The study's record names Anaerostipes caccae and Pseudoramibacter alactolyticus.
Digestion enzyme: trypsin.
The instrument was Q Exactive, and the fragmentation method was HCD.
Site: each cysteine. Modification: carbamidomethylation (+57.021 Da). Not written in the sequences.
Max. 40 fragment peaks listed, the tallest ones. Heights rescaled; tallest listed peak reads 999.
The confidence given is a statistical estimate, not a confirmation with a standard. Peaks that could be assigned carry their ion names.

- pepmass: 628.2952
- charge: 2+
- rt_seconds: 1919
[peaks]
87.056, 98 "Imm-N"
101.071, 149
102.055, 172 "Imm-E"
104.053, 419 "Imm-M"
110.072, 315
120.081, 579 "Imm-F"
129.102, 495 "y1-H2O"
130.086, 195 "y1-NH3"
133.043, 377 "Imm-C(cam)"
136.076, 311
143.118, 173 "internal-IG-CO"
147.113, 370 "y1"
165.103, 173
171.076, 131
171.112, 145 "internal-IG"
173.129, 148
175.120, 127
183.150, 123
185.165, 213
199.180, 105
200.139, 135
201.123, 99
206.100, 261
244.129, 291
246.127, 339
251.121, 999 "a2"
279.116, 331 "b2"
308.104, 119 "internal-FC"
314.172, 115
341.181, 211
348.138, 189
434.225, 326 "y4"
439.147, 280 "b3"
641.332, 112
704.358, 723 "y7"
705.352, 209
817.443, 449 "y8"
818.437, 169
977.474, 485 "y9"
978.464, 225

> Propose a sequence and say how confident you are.
MFCIGNVSAEK
Estimated confidence: firm

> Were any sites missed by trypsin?
It has none.

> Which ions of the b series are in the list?
b2 and b3.

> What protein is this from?
Methionine aminopeptidase (map, B0MJD9, Anaerostipes caccae), residues 152 to 162.

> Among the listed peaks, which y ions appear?
y1, y4, y7, y8 and y9.